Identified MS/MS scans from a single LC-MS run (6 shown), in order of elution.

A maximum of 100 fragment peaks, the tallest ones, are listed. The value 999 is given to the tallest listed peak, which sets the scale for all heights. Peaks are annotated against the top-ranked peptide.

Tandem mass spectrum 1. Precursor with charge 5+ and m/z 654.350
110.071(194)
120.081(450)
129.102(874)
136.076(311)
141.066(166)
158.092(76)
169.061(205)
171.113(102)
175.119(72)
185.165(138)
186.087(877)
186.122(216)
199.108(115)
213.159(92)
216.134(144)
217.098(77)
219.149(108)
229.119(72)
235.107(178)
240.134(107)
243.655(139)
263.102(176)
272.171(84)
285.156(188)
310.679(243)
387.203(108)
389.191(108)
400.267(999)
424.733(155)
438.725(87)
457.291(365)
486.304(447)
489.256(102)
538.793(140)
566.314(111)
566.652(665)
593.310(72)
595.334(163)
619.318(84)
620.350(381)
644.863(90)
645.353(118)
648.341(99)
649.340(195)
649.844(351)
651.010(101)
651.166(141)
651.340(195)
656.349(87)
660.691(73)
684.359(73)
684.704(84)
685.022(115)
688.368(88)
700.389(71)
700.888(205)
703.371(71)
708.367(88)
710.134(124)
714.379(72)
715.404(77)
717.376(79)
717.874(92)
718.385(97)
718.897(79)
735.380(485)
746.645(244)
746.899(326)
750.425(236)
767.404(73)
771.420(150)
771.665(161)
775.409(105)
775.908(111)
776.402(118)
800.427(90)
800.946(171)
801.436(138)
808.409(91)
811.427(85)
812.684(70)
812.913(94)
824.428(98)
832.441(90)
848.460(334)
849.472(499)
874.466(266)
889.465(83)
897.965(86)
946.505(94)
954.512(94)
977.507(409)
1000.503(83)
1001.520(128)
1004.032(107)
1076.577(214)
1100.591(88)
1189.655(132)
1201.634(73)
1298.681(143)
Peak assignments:
* 457.291 = y(4)
* 620.350 = y(5)
* 310.679 = y(5)^2
* 735.380 = y(6)
* 848.460 = y(7)
* 424.733 = y(7)^2
* 977.507 = y(8)
* 489.256 = y(8)^2
* 1076.577 = y(9)
* 538.793 = y(9)^2
* 1189.655 = y(10)
* 595.334 = y(10)^2
* 644.863 = y(11)^2
* 874.466 = y(22)^3
* 186.087 = b(2)
* 285.156 = b(3)
* 129.102 = y(1)-H2O
* 186.122 = y(2)-H2O
* 717.376 = y(6)-H2O
* 169.061 = b(2)-NH3
* 1201.634 = b(21)-H2O^2
* 158.092 = a(2)
* 120.081 = imm. F
* 136.076 = imm. Y
Candidate sequences:
- ANVFSKPDFQKEAQKNFVLVELDYPRGK (0.90)
Elemental formula: C150H231N39O43 | Share of listed intensity explained: 38% | Cleavages seen: 11 of 27 | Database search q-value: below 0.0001 | Protein match: Thioredoxin domain (Amuc_0147, B2ULU7) | Residues: 59-86

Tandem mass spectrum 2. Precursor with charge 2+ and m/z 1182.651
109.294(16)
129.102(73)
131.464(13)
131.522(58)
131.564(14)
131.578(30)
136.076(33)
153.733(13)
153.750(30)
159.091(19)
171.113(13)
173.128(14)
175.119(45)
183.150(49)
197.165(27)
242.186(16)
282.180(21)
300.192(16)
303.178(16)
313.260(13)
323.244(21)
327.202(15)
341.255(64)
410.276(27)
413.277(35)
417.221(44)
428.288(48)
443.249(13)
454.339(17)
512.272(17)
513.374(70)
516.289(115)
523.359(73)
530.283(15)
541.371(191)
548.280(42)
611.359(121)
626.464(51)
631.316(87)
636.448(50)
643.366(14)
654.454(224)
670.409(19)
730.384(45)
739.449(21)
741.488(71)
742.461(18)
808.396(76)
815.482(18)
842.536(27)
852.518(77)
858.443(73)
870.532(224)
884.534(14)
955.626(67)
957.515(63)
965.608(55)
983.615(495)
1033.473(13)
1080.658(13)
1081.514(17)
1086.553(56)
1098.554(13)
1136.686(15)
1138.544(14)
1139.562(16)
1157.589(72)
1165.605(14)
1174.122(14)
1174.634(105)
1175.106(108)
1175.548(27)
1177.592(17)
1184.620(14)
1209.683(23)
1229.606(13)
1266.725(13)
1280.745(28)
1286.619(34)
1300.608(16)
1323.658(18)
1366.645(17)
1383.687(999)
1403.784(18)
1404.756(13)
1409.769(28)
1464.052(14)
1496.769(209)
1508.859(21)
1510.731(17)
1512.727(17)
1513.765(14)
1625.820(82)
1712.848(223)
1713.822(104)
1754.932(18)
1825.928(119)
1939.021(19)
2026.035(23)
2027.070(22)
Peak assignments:
* 175.119 = y(1)
* 611.359 = y(6)
* 739.449 = y(7)
* 965.608 = y(9)
* 1136.686 = y(11)
* 327.202 = b(3)
* 1512.727 = b(13)
* 1625.820 = b(14)
* 1174.122 = parent-NH3^2
* 136.076 = imm. Y
Candidate sequences:
- VNLMYDILHEGNIIKPPKGGR (0.90)
Elemental formula: C106H174N30O29S | Share of listed intensity explained: 7% | Cleavages seen: 7 of 20 | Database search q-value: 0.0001 | Protein match: site-specific DNA-methyltransferase (adenine-specific) (Amuc_1521, B2ULF5) | Residues: 303-323

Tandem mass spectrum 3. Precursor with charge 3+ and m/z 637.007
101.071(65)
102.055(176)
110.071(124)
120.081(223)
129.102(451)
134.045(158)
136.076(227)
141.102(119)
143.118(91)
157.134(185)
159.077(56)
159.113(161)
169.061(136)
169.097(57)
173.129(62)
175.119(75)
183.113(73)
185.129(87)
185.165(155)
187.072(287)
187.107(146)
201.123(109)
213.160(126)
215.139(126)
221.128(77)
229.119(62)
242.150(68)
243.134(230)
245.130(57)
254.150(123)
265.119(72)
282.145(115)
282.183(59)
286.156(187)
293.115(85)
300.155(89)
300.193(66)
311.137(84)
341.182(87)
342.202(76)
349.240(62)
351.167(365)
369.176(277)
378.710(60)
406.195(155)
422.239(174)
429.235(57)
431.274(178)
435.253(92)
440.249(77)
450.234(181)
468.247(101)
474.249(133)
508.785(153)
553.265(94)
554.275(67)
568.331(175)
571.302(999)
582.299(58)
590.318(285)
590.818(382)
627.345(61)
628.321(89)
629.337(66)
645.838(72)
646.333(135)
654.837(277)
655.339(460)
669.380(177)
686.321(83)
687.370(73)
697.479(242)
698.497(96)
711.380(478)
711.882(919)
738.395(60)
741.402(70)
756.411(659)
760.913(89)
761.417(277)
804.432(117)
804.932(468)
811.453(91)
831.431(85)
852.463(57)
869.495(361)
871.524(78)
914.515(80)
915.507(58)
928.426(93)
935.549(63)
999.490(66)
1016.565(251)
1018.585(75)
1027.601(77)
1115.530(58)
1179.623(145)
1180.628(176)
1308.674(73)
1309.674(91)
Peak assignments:
* 175.119 = y(1)
* 474.249 = y(4)
* 571.302 = y(5)
* 286.156 = y(5)^2
* 686.321 = y(6)
* 928.426 = y(9)
* 185.129 = b(2)
* 242.150 = b(3)
* 811.453 = b(8)
* 229.119 = y(4)-NH3^2
* 554.275 = y(5)-NH3
* 157.134 = a(2)
* 102.055 = imm. E
Candidate sequences:
- ALGLDLVEVAGNADPPVCR (0.90)
Elemental formula: C82H137N23O27S | Share of listed intensity explained: 14% | Cleavages seen: 8 of 18 | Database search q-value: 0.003 | Protein match: Translation initiation factor IF-3 (infC, B2UMJ5) | Residues: 56-74
Another precursor seems to contribute: EGLSVLEYFISTHGARK [z=3] - b(2) 187.072, b(3) 300.155, y(4) 431.274, y(5) 568.331, y(6) 669.380, y(7) 756.411, y(8) 869.495, y(9) 1016.565, y(10) 1179.623, y(11) 1308.674

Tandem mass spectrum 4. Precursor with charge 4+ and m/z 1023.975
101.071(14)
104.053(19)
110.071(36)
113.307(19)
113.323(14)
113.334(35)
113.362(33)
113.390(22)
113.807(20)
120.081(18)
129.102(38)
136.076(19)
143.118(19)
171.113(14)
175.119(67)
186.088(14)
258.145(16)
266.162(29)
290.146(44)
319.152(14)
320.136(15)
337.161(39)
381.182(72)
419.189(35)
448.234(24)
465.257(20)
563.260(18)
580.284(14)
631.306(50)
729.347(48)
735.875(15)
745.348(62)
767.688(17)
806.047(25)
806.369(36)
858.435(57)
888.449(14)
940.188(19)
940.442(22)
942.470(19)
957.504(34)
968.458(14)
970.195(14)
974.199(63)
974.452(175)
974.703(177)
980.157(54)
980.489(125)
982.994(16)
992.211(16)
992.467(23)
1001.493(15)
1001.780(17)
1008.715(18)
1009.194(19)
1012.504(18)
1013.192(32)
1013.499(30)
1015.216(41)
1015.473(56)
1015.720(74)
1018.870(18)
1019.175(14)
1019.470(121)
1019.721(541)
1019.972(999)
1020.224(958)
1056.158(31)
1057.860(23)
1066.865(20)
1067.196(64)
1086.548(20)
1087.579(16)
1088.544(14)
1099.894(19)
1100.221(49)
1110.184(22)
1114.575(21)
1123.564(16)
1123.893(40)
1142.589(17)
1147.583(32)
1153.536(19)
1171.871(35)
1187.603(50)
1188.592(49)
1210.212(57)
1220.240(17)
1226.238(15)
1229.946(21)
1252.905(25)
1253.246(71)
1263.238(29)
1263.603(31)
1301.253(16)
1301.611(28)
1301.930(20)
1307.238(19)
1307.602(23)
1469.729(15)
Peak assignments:
* 175.119 = y(1)
* 290.146 = y(2)
* 419.189 = y(3)
* 381.182 = y(6)^2
* 806.369 = y(13)^2
* 729.347 = y(18)^3
* 767.688 = y(19)^3
* 806.047 = y(20)^3
* 968.458 = y(25)^3
* 1110.184 = y(28)^3
* 1171.871 = y(30)^3
* 1210.212 = y(31)^3
* 1252.905 = y(32)^3
* 974.199 = y(33)^4
* 337.161 = b(3)
* 465.257 = b(4)
* 580.284 = b(5)
* 319.152 = b(6)^2
* 320.136 = b(3)-NH3
* 448.234 = b(4)-NH3
* 563.260 = b(5)-NH3
* 101.071 = a(1)
* 1019.470 = parent-H2O^4
* 1019.721 = parent-NH3^4
* 104.053 = imm. M
* 110.071 = imm. H
* 136.076 = imm. Y
* 974.452 = y(33)^4 isotope
* 974.703 = y(33)^4 2nd isotope
* 1019.972 = parent-NH3^4 isotope
* 1020.224 = parent-NH3^4 2nd isotope
* 1253.246 = y(32)^3 isotope
Candidate sequences:
- QAHKDGQYYVTTAVDDDSRIMSILTNYMDRADEDR (0.90)
Elemental formula: C171H266N50O63S2 | Share of listed intensity explained: 67% | Cleavages seen: 15 of 34 | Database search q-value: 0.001 | Protein match: Prepilin-type N-terminal cleavage/methylation domain-containing protein (Amuc_0745, B2UQ46) | Residues: 81-115

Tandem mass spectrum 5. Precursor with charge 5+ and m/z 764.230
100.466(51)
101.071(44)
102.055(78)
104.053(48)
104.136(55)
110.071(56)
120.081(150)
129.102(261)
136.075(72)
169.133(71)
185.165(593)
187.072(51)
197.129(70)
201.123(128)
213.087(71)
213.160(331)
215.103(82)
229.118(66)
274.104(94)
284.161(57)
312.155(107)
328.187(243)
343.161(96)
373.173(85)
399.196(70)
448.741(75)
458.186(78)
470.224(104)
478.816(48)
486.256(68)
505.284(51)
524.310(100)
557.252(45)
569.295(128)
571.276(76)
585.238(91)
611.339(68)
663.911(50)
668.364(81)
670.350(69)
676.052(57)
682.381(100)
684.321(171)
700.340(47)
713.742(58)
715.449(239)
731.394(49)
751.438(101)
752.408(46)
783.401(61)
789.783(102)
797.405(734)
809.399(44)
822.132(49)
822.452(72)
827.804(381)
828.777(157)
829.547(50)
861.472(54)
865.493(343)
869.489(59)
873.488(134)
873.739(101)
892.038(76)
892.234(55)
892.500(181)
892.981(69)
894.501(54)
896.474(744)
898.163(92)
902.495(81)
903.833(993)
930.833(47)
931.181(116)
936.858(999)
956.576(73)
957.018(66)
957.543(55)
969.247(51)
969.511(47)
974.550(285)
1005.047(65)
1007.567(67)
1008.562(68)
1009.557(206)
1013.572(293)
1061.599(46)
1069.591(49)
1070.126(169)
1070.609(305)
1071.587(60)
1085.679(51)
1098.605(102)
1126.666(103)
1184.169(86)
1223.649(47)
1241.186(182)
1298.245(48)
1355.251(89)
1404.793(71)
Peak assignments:
* 715.449 = y(6)
* 478.816 = y(8)^2
* 1085.679 = y(9)
* 663.911 = y(11)^2
* 892.038 = y(15)^2
* 1013.572 = y(17)^2
* 676.052 = y(17)^3
* 1070.126 = y(18)^2
* 713.742 = y(18)^3
* 1126.666 = y(19)^2
* 751.438 = y(19)^3
* 1184.169 = y(20)^2
* 789.783 = y(20)^3
* 1241.186 = y(21)^2
* 827.804 = y(21)^3
* 865.493 = y(22)^3
* 1355.251 = y(23)^2
* 903.833 = y(23)^3
* 1404.793 = y(24)^2
* 936.858 = y(24)^3
* 974.550 = y(25)^3
* 1007.567 = y(26)^3
* 1069.591 = y(28)^3
* 1098.605 = y(29)^3
* 213.160 = b(2)
* 328.187 = b(3)
* 524.310 = b(5)
* 611.339 = b(6)
* 668.364 = b(7)
* 797.405 = b(8)
* 896.474 = b(9)
* 1009.557 = b(10)
* 1223.649 = b(12)
* 129.102 = y(1)-H2O
* 1005.047 = y(17)-NH3^2
* 1061.599 = y(18)-NH3^2
* 185.165 = a(2)
* 169.133 = internal PV-CO
* 187.072 = internal GE
* 197.129 = internal PV
* 201.123 = internal EV-CO
* 213.087 = internal DP
* 215.103 = internal VD
* 229.118 = internal EV
* 274.104 = internal SGE
* 284.161 = internal PVS
* 312.155 = internal VDP
* 343.161 = internal DIN
* 373.173 = internal VSGE
* 458.186 = internal DIND
* 470.224 = internal PVSGE
* 569.295 = internal PVSGEV
* 101.071 = imm. Q
* 102.055 = imm. E
Candidate sequences:
- IVDPVSGEVIVDINDLINEKQAEQLEKIGIERLK (0.99)
Elemental formula: C168H286N44O56 | Share of listed intensity explained: 73% | Cleavages seen: 20 of 33 | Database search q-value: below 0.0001 | Protein match: DNA-directed RNA polymerase subunit beta' (rpoC, B2UQY1) | Residues: 850-883

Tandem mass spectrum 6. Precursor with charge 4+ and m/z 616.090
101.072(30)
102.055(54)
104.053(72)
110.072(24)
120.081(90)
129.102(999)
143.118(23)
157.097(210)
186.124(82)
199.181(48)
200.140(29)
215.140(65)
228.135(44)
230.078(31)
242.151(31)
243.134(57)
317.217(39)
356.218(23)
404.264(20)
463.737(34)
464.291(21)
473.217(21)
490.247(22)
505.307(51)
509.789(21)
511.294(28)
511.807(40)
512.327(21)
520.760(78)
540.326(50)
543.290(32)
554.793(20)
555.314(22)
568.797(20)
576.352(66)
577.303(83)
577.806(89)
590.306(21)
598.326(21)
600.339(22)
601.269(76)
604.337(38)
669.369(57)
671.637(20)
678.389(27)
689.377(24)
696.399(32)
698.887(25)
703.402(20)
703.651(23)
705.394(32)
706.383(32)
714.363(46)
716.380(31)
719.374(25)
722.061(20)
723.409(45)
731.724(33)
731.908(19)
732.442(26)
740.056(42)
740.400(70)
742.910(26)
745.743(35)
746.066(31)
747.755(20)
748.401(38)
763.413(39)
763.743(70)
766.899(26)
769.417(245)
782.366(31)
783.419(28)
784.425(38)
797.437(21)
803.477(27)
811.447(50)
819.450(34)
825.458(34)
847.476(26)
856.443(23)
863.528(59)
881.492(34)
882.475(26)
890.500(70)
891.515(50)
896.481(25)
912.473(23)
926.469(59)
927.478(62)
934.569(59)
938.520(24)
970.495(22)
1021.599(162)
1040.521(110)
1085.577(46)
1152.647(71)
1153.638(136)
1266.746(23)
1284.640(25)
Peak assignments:
* 317.217 = y(3)
* 464.291 = y(4)
* 863.528 = y(8)
* 934.569 = y(9)
* 1021.599 = y(10)
* 1152.647 = y(11)
* 783.419 = y(15)^2
* 157.097 = b(2)
* 228.135 = b(3)
* 825.458 = b(8)
* 896.481 = b(9)
* 129.102 = a(2)
* 200.140 = a(3)
* 242.151 = internal VAA
* 101.072 = imm. Q
* 102.055 = imm. E
* 104.053 = imm. M
* 120.081 = imm. F
Candidate sequences:
- GVAARLQEAADNLMSAGKTLFGKI (0.90)
Elemental formula: C107H181N31O33S | Share of listed intensity explained: 38% | Cleavages seen: 10 of 23 | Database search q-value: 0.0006 | Protein match: Fructose-bisphosphate aldolase (Amuc_0721, B2UQ23) | Residues: 320-343

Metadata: Species of origin: Akkermansia muciniphila ATCC BAA-835. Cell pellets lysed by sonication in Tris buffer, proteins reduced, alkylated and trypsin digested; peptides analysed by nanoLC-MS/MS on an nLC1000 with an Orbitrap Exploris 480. Experimental condition: strain: MucT (ATCC BAA-835); material: cells; medium: basal medium; treatment: vehicle control; time: 12 h. The protein sample was treated with trypsin for digestion. Data were collected with HCD fragmentation on Orbitrap Exploris 480.